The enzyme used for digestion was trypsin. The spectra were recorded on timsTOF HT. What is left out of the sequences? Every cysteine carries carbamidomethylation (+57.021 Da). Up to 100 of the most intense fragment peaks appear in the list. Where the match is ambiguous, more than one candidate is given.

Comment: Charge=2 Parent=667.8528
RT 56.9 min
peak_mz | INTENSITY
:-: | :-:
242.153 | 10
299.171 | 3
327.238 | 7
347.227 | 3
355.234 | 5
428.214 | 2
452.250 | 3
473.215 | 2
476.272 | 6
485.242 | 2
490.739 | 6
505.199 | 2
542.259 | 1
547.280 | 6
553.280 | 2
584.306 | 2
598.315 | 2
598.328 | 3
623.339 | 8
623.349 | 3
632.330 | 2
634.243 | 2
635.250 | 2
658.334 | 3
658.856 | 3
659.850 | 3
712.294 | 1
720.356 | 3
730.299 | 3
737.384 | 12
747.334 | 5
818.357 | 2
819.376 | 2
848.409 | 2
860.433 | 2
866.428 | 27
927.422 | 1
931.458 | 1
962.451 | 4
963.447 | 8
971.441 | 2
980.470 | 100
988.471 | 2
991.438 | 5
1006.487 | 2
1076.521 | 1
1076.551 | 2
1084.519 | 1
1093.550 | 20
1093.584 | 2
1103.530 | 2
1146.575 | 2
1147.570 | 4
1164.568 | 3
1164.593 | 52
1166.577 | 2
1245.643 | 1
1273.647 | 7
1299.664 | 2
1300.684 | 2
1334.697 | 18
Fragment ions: 347.23 -> y3, 476.27 -> y4, 623.34 -> y5, 737.38 -> y6, 866.43 -> y7, 980.47 -> y8, 490.74 -> y8++, 1093.55 -> y9, 547.28 -> y9++, 1164.59 -> y10, 632.33 -> y11++, 242.15 -> b3, 355.23 -> b4, 598.32 -> b6, 988.47 -> b9, 720.36 -> y6-NH3, 848.41 -> y7-H2O, 962.45 -> y8-H2O, 963.45 -> y8-NH3, 1076.52 -> y9-NH3, 1146.58 -> y10-H2O, 1147.57 -> y10-NH3, 1245.64 -> y11-H2O, 452.25 -> b5-NH3, 971.44 -> b9-NH3, 1084.52 -> b10-NH3, 327.24 -> a4, 658.86 -> precursor-H2O++, 1334.70 -> precursor, 299.17 -> int(AIN), 428.21 -> int(AINE)
Peptide matches:
1) AVAINENFEISK (0.99)
PTMs: none
Chemical formula: C59H95N15O20
Monoisotopic mass: 1333.6878 Da
Cleavages seen: 9 of 11
Neutral mass: 1333.691 Da
Order not shown by the fragments: I10-K12